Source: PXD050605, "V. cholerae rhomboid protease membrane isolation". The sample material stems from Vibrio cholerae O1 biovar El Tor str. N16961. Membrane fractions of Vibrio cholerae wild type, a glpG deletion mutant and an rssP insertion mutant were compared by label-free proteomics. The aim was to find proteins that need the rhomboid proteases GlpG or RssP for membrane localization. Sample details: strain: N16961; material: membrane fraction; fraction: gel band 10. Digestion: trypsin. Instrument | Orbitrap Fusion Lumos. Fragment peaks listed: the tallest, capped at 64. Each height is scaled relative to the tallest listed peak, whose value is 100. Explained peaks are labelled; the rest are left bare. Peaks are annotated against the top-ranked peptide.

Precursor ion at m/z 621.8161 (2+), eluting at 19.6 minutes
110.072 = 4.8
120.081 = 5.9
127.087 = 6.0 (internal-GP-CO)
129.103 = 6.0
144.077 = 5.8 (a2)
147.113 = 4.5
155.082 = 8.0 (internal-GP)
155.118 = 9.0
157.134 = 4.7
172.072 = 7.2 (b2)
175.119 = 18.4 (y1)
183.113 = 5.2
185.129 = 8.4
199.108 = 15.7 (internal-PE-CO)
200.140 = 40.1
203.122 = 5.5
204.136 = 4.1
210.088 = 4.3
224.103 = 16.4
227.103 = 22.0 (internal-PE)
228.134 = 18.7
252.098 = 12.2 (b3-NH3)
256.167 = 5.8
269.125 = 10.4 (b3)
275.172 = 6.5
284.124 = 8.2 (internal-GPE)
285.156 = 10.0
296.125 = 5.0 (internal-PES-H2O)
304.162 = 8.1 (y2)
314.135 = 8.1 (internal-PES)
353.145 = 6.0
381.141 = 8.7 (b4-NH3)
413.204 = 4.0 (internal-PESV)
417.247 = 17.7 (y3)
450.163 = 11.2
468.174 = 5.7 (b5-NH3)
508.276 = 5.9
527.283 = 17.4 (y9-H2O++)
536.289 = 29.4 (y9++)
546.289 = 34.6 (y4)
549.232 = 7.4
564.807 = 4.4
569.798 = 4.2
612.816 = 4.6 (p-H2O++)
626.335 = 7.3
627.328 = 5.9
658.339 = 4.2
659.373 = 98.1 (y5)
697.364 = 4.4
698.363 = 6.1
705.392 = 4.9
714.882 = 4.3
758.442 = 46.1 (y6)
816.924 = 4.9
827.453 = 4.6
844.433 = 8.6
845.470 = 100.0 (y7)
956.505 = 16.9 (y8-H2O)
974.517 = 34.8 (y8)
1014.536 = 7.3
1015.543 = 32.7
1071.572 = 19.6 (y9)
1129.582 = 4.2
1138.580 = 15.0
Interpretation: NGPESVIELER
Reliability: very likely
Mods: none | Chemical formula: C52H87N15O20 | Monoisotopic mass: 1241.6252 Da | Explained intensity: 65% | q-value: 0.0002 | Organism: Vibrio cholerae | Neutral mass: 1241.618 Da | Order not fixed by the main ion series: N1-G2
Probable co-eluting peptide: NIGIFAHVDAGK (2+, m/z 621.34): 147.11 y1 | 204.14 y2 | 228.13 b2 | 275.17 y3 | 285.16 b3 | 697.36 y7 | 844.43 y8 | 1014.54 y10